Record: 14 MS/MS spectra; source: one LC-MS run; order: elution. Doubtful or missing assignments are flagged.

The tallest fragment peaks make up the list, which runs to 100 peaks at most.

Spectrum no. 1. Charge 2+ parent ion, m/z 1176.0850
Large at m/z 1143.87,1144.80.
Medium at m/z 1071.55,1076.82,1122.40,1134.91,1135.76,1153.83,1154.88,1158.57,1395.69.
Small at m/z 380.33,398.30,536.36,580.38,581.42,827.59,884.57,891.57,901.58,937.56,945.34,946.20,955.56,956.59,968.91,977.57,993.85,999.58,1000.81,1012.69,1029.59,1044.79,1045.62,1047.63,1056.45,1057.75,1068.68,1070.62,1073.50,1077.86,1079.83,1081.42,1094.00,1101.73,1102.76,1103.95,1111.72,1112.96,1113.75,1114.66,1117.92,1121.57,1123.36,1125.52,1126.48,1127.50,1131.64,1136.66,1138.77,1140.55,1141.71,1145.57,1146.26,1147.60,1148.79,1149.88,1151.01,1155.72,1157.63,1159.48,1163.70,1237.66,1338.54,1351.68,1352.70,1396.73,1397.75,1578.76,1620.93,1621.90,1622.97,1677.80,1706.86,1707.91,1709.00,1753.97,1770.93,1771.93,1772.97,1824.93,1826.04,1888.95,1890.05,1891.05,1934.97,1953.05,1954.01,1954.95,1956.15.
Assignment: TPPQRPPPQGGPGQPQGM[Oxidation]QPPGK as its M+1 isotope - 0.80
Fragment ions: y4 = 398.30, y9 = 955.56, y11 = 1140.55, y14 = 1351.68, y18 = 1770.93, y21²⁺ = 1076.82, b5 = 580.38, b9 = 999.58, b11 = 1113.75, b14 = 1395.69, b16 = 1620.93, b18 = 1824.93, b19 = 1953.05, y4-H2O = 380.33, y9-H2O = 937.56, y18-NH3 = 1753.97, b19-H2O = 1934.97, b5 13C = 581.42, y9 13C = 956.59, b11 13C = 1114.66, y11 13C = 1141.71, y14 13C = 1352.70, b14 13C = 1396.73, b16 13C = 1621.90, y18 13C = 1771.93, b18 13C = 1826.04, b19 13C = 1954.01

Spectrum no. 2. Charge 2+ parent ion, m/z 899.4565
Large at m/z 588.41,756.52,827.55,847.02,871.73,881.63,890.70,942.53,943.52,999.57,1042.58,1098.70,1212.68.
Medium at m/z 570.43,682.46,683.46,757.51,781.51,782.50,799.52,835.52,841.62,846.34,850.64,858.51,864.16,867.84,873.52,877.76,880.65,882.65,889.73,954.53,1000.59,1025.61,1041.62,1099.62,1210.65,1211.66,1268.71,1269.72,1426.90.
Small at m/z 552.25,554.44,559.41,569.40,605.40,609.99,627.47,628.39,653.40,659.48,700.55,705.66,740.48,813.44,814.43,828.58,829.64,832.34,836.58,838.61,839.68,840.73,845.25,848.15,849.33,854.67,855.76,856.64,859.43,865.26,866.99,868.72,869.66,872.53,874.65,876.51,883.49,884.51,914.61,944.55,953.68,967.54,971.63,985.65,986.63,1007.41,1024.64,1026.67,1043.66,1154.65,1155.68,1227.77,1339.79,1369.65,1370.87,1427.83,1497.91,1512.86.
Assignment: QTAASAGLVD[Carbamidomethyl]APAPSAASR - 0.75
Fragment ions: y6 = 588.41, y7 = 659.48, y8 = 756.52, y9 = 827.55, y10 = 999.57, y11 = 1098.70, y12 = 1211.66, y13 = 1268.71, y14 = 1339.79, y15 = 1426.90, y16 = 1497.91, y18²⁺ = 835.52, b8 = 700.55, b9 = 799.52, b10 = 971.63, b11 = 1042.58, b13 = 1210.65, b7-H2O = 569.40, b8-H2O = 682.46, b9-H2O = 781.51, b10-NH3 = 954.53, b11-H2O = 1024.64, b11-NH3 = 1025.61, a7 = 559.41, y6-H2O or b7-NH3 = 570.43, precursor-H2O²⁺ = 890.70, y8 13C = 757.51, y9 13C = 828.58, y10 13C = 1000.59, b11-NH3 13C = 1026.67, b11 13C = 1043.66, y11 13C = 1099.62, y13 13C = 1269.72, y15 13C = 1427.83

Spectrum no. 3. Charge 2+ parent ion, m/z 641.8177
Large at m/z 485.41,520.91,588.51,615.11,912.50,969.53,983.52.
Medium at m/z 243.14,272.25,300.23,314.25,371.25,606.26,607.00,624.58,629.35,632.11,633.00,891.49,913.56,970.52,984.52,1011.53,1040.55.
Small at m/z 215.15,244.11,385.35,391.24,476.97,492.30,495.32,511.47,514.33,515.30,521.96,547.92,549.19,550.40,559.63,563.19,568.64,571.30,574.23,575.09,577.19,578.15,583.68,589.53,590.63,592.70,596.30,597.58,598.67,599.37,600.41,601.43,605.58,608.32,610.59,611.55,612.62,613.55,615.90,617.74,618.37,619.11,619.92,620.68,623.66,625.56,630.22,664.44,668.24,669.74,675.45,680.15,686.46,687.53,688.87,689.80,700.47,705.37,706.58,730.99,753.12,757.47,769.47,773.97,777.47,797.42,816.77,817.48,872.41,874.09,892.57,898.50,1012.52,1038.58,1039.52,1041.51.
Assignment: LEAPD[Carbamidomethyl]ADELPR - 0.40; LEAPDAD[Carbamidomethyl]ELPR - 0.30
Fragment ions (best match): y2 = 272.25, y3 = 385.35, y4 = 514.33, y5 = 629.35, y6 = 700.47, y7 = 872.41, y8 = 969.53, y8²⁺ = 485.41, y9 = 1040.55, y9²⁺ = 520.91, b2 = 243.14, b3 = 314.25, b7 = 769.47, b8 = 898.50, b9 = 1011.53, a2 = 215.15, a9 = 983.52, precursor-H2O²⁺ = 633.00, y5 13C = 630.22, y8 13C = 970.52, b9 13C = 1012.52, y9 13C = 1041.51

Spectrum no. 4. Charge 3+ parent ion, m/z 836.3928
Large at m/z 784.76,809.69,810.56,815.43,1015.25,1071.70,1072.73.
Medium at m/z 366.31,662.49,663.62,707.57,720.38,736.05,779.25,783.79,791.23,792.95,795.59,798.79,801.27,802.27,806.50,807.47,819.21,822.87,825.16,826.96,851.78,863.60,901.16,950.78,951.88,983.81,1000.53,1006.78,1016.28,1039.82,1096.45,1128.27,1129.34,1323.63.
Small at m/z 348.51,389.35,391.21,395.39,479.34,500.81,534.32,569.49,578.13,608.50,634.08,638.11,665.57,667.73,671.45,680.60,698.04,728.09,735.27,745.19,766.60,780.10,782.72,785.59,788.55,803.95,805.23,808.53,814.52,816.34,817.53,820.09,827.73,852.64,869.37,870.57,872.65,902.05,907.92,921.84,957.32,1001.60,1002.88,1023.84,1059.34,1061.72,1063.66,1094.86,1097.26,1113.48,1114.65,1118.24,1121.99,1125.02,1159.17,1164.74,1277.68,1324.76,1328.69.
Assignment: DHIIEVVGSSM[Oxidation]PLIGDH[Carbamidomethyl]QDEDK - 0.40; DHIIEVVGSSM[Oxidation]PLIGD[Carbamidomethyl]HQDEDK - 0.25; DHIIEVVGSSM[Oxidation]PLIGDHQD[Carbamidomethyl]EDK - 0.05
Fragment ions (best match): y3 = 391.21, y8 = 1000.53, y9 = 1113.48, y11 = 1323.63, y11²⁺ = 662.49, y12²⁺ = 736.05, y14²⁺ = 822.87, y15²⁺ = 851.78, y16²⁺ = 901.16, y18²⁺ = 1015.25, y19²⁺ = 1071.70, y20²⁺ = 1128.27, b3 = 366.31, b4 = 479.34, b5 = 608.50, b6 = 707.57, b7 = 806.50, b8 = 863.60, b13²⁺ = 698.04, b19²⁺ = 1059.34, b7-H2O = 788.55, b20-H2O²⁺ = 1114.65, y17²⁺ or b9 = 950.78, y11 13C = 1324.76

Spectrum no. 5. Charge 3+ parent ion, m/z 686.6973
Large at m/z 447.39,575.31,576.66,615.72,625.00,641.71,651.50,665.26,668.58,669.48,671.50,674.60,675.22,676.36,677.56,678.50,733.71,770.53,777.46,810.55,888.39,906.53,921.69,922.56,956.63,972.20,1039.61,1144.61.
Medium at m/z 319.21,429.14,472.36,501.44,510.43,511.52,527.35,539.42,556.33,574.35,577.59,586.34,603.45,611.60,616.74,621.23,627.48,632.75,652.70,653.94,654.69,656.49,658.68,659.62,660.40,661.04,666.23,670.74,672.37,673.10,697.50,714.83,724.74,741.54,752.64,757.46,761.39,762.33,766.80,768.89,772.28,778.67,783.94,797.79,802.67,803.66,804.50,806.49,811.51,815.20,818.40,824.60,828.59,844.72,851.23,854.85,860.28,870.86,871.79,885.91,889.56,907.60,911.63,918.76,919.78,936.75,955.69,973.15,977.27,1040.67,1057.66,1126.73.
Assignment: IGQIDGLITQLETTQQDGK - 0.99
Share of listed intensity explained: 23%
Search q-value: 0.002
From protein: Mitochondrial proton/calcium exchanger protein (Letm1, Q9Z2I0)
Fragment ions: y3 = 319.21, y5 = 575.31, y6 = 676.36, y7 = 777.46, y8 = 906.53, y9²⁺ = 510.43, y10²⁺ = 574.35, y11²⁺ = 625.00, b5 = 527.35, b7 = 697.50, b8 = 810.55, b9 = 911.63, b10 = 1039.61, b12²⁺ = 641.71, b15²⁺ = 806.49, b18²⁺ = 956.63, y4 or b9-H2O²⁺ = 447.39, b8 13C = 811.51, y8 13C = 907.60, b10 13C = 1040.67

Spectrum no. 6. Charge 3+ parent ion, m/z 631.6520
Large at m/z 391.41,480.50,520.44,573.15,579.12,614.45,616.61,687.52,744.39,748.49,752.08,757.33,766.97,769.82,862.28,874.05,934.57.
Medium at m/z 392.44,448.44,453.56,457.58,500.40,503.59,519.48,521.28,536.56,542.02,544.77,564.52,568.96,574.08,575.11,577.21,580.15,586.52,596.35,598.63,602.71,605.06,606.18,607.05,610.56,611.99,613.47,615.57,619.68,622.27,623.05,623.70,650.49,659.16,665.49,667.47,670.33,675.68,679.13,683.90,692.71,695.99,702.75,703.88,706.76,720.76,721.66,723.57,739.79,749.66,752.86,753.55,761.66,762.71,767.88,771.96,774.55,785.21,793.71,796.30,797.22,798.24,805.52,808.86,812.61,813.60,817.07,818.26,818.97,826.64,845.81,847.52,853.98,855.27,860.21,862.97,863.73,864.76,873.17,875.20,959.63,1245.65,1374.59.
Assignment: no reliable match

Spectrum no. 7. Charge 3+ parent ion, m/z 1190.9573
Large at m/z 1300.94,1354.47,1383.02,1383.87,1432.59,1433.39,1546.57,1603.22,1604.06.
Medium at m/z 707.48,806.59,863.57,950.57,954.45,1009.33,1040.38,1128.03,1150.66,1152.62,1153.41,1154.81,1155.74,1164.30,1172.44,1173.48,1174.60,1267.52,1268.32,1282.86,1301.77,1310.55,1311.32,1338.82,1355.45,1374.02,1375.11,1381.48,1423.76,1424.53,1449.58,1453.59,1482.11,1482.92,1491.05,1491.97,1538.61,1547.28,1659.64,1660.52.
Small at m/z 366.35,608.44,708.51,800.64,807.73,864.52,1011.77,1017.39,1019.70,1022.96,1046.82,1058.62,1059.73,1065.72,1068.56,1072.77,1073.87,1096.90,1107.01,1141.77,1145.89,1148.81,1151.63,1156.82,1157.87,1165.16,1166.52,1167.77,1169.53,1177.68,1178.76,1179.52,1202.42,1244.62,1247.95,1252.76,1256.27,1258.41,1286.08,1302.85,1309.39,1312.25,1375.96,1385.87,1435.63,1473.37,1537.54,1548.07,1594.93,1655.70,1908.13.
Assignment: DHIIEVVGSSMPLIGDHQ[Deamidated]DEDKQLIVELVVNK - 0.85; DHIIEVVGSSMPLIGDHQDEDKQ[Deamidated]LIVELVVNK - 0.05
Share of listed intensity explained: 37%
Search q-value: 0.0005
From protein: Synapsin-1 (Syn1, O88935)
Fragment ions (best match): y7 = 800.64, y10 = 1154.81, y11 = 1282.86, y16 = 1908.13, y16²⁺ = 954.45, y21²⁺ = 1202.42, y23²⁺ = 1311.32, y24²⁺ = 1354.47, y25²⁺ = 1383.02, y26²⁺ = 1432.59, y28²⁺ = 1546.57, y29²⁺ = 1603.22, b3 = 366.35, b5 = 608.44, b6 = 707.48, b7 = 806.59, b8 = 863.57, b9 = 950.57, b19²⁺ = 1022.96, b26²⁺ = 1435.63, y27-H2O²⁺ = 1473.37, b10-H2O = 1019.70, b11-H2O = 1150.66, b6 13C = 708.51, b7 13C = 807.73, b8 13C = 864.52, b11-H2O 13C = 1151.63, y10 13C = 1155.74

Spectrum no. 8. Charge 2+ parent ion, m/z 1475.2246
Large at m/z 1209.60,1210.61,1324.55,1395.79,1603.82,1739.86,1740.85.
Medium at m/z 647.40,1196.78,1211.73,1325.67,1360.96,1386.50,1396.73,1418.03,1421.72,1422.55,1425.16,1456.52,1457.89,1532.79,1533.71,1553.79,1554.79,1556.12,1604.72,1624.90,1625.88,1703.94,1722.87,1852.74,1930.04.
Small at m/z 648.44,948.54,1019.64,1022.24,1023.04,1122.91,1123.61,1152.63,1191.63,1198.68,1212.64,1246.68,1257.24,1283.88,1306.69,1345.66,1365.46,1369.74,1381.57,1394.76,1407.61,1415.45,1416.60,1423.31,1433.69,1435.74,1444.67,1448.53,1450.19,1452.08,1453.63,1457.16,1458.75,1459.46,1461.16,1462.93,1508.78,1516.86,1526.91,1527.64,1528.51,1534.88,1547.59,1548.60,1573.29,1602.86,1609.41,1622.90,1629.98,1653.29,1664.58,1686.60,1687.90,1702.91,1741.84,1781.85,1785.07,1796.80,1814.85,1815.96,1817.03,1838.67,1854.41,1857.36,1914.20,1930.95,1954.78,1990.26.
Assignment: VEQAEFSDLNLVAHAN[Deamidated]GGFSVDMEVLR as its M+1 isotope - 0.90
Share of listed intensity explained: 61%
From protein: Synapsin-1 (Syn1, O88935)
Fragment ions: y5 = 647.40, y8 = 948.54, y10 = 1152.63, y11 = 1209.60, y12 = 1324.55, y13 = 1395.79, y14 = 1532.79, y15 = 1603.82, y16 = 1702.91, y18 = 1930.04, y19²⁺ = 1022.24, y22²⁺ = 1196.78, y25²⁺ = 1360.96, y26²⁺ = 1425.16, b9 = 1019.64, b11 = 1246.68, b12 = 1345.66, b14 = 1553.79, b15 = 1624.90, b16 = 1739.86, b17 = 1796.80, y11-H2O = 1191.63, y12-H2O = 1306.69, b16-NH3 = 1722.87, y5 13C = 648.44, y11 13C = 1210.61, y12 13C = 1325.67, y13 13C = 1396.73, y14 13C = 1533.71, b14 13C = 1554.79, y15 13C = 1604.72, b15 13C = 1625.88, b16 13C = 1740.85, y18 13C = 1930.95

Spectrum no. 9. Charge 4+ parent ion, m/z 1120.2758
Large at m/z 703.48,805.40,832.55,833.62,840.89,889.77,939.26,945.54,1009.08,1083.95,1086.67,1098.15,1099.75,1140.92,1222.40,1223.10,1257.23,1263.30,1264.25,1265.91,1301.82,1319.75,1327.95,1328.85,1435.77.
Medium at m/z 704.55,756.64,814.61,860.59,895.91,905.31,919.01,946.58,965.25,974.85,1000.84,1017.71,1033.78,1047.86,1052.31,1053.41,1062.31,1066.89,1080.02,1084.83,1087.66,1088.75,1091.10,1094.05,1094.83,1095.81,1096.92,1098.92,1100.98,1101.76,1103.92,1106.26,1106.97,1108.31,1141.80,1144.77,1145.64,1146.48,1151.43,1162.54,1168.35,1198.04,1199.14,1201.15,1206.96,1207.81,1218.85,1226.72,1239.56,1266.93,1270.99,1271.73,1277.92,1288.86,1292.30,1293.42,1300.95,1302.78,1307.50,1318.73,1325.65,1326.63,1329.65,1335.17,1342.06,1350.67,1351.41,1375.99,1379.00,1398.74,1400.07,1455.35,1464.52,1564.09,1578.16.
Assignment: VVSC[Carbamidomethyl]LDWSSQYPELLVASYNNNEEAPHEPDGVALVWN[Deamidated]M[Oxidation]K - 0.70
Fragment ions: y14²⁺ = 805.40, y15²⁺ = 840.89, y19²⁺ = 1083.95, y20²⁺ = 1140.92, y21²⁺ = 1222.40, y22²⁺ = 1265.91, y23²⁺ = 1301.82, y24²⁺ = 1351.41, y26²⁺ = 1464.52, b10 = 1162.54, b11 = 1325.65, b19²⁺ = 1099.75, b23²⁺ = 1335.17, b11-H2O or y34³⁺ = 1307.50, b11 13C = 1326.63

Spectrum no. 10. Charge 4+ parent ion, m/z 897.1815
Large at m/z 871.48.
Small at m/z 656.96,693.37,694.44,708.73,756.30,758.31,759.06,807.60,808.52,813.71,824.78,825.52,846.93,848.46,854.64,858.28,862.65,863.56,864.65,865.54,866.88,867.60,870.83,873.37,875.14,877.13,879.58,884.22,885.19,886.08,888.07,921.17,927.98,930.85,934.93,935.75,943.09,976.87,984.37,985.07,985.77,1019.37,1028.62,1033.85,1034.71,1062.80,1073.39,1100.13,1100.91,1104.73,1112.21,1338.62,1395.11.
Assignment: unknown

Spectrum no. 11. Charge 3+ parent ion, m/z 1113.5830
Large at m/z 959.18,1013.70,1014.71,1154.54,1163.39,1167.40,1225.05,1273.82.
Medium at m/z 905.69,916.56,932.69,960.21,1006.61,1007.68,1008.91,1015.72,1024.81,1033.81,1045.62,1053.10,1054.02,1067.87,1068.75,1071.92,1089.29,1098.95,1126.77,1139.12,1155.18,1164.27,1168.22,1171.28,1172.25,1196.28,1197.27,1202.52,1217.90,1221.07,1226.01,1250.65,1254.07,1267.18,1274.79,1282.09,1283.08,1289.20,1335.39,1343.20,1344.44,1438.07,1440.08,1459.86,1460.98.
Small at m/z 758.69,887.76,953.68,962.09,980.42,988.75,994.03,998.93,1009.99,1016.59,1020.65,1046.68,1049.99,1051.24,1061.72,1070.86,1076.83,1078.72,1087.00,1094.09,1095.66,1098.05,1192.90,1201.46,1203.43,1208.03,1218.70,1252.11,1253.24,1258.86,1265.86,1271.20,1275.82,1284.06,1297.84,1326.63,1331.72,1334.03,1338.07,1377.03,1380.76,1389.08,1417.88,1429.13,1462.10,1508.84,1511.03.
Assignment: SIHIILDLTPNYQGQN[Deamidated]AWFLPAQADIVATK - 0.50; SIHIILDLTPNYQGQ[Deamidated]NAWFLPAQADIVATK - 0.20; SIHIILDLTPN[Deamidated]YQGQNAWFLPAQADIVATK - 0.10; SIHIILDLTPNYQ[Deamidated]GQNAWFLPAQADIVATK - 0.05
From protein: Amino acid transporter heavy chain SLC3A2 (Slc3a2, P10852)
Fragment ions (best match): y10 = 1013.70, y11 = 1126.77, y12 = 1273.82, y13 = 1459.86, y19²⁺ = 1061.72, y21²⁺ = 1167.40, y24²⁺ = 1331.72, b8 = 905.69, b9 = 1006.61, b13 = 1508.84, b18²⁺ = 1033.81, b27²⁺ = 1511.03, b9-H2O = 988.75, y22²⁺ or b11 = 1217.90, b9 13C = 1007.68, y10 13C = 1014.71, y12 13C = 1274.79

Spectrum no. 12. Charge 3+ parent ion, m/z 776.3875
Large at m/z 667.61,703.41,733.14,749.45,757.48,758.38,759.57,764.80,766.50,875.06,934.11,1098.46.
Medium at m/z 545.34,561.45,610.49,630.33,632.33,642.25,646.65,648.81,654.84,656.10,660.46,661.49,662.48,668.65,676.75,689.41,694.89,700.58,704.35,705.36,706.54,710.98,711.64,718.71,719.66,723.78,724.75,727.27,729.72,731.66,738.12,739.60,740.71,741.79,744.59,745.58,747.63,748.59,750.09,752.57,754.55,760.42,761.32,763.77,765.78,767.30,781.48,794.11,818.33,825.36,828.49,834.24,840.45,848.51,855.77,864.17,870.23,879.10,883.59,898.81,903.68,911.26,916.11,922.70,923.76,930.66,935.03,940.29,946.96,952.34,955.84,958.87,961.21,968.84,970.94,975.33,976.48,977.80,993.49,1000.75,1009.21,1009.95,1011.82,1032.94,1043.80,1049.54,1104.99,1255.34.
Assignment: unknown

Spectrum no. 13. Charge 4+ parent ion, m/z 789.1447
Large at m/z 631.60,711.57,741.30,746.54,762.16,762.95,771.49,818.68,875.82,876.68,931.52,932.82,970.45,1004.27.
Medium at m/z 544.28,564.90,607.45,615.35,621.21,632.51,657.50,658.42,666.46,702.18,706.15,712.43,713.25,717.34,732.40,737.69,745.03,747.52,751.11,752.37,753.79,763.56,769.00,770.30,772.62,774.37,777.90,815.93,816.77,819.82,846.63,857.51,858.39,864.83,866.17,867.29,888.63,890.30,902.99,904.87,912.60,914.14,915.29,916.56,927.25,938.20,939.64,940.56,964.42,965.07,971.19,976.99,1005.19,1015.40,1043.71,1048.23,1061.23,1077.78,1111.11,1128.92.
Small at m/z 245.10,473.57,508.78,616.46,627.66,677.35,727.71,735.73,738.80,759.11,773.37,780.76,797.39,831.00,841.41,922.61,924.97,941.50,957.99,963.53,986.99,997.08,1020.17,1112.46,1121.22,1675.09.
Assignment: MLLWAMSVTLEQNLTC[Carbamidomethyl]PSNDLKPFTSR as its M+1 isotope - 0.65; MLLWAMSVTLEQNLTC[Carbamidomethyl]PSN[Deamidated]DLKPFTSR - 0.20
From protein: Long-chain-fatty-acid--CoA ligase ACSBG1 (Acsbg1, Q99PU5)
Fragment ions (best match): y5 = 607.45, y8 = 963.53, y11²⁺ = 631.60, y12²⁺ = 711.57, y13²⁺ = 762.16, y14²⁺ = 818.68, y15²⁺ = 875.82, y16²⁺ = 939.64, y17²⁺ = 1004.27, y19²⁺ = 1111.11, y19³⁺ = 741.30, y20³⁺ = 774.37, y24³⁺ = 932.82, y25³⁺ = 970.45, b2 = 245.10, b4 = 544.28, b5 = 615.35, b6 = 746.54, b14²⁺ = 815.93, y6-H2O = 717.34, b6 13C = 747.52

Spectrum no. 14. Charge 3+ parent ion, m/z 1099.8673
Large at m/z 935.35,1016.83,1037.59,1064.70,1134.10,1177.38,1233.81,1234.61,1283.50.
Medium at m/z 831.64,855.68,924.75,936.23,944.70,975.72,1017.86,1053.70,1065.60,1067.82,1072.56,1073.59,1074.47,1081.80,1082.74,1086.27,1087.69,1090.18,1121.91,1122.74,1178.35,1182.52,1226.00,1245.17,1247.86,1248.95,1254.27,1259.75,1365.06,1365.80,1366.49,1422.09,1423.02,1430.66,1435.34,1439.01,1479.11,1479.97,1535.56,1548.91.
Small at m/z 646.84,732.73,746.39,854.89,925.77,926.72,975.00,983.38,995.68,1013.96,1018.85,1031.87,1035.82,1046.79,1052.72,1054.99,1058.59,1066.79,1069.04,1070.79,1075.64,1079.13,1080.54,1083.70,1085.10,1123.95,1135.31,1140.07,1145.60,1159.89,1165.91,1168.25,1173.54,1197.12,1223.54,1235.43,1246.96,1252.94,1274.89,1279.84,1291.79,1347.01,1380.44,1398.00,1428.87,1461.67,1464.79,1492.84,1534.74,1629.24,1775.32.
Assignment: VQLLDYVISSFYPEIQ[Deamidated]AAHTC[Carbamidomethyl]DTDNIQR - 0.80; VQLLDYVISSFYPEIQAAHTC[Carbamidomethyl]DTDN[Deamidated]IQR - 0.05
From protein: Protein adenylyltransferase SelO, mitochondrial (Selenoo, Q9DBC0)
Fragment ions (best match): y6 = 746.39, y16²⁺ = 935.35, y17²⁺ = 1016.83, y19²⁺ = 1134.10, y20²⁺ = 1177.38, y21²⁺ = 1233.81, y22²⁺ = 1283.50, y23²⁺ = 1365.06, y24²⁺ = 1423.02, y25²⁺ = 1479.11, b7 = 831.64, b8 = 944.70, b12 = 1428.87

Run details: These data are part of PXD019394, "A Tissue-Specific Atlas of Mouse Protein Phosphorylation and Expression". Sample source (organism): Mus musculus. Conditions of this sample: run type: fraction series; material: brain; extract: whole proteome, in-gel tryptic digest; fraction: 6. Proteins were subjected to digestion with trypsin. MS/MS on LTQ Orbitrap, fragmentation by CID. Fragment masses are of low resolution, good to about 0.5 m/z.